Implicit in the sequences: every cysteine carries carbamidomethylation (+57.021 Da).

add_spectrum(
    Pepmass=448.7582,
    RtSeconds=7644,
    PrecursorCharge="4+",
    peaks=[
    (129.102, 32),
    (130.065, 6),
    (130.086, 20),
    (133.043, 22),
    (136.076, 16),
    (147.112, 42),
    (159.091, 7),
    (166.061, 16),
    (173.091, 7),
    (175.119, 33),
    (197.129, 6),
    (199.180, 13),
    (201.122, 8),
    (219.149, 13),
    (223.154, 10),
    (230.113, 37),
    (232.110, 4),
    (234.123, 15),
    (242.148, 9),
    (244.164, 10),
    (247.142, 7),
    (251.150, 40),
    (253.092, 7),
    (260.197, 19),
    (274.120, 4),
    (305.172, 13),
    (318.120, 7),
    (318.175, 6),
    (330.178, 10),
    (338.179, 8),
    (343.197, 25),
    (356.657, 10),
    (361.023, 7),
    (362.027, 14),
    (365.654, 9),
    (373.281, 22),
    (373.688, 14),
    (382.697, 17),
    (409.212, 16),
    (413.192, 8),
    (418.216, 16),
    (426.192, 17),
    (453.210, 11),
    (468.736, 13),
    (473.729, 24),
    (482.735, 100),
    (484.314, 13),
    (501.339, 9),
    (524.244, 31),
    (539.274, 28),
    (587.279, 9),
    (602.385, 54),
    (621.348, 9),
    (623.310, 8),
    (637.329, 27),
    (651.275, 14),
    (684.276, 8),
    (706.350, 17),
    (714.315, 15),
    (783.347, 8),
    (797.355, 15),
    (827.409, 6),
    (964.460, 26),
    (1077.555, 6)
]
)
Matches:
1) IHFQHTAELITQLIK (0.99)
Modifications: none
Molecular formula: C83H134N22O22
Calculated mass: 1791.0043 Da
Explained intensity: 58%
Backbone bonds with an ion: 10 of 14
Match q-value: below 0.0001
Neutral mass: 1791.004 Da
Order taken from the database: I1-H2, F3-T6
Identified fragments:
129.102	y1-H2O
130.086	y1-NH3
147.112	y1
173.091	internal TA
223.154	a2
230.113	internal TQ
242.148	internal QL
251.150	b2
260.197	y2
343.197	internal ITQ
373.281	y3
373.688	b6-H2O^2+
382.697	b6^2+
409.212	b7-H2O^2+
413.192	internal HFQ
418.216	b7^2+
473.729	b8-H2O^2+
482.735	b8^2+
484.314	y4-NH3
501.339	y4
539.274	b9^2+
602.385	y5
637.329	b11-H2O^2+
964.460	b8
1077.555	b9

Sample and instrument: The sample under study is from Mus musculus. Sample conditions: genotype: wild type. Protease used: trypsin. For these measurements the instrument was Q Exactive Plus and fragmentation was done by HCD.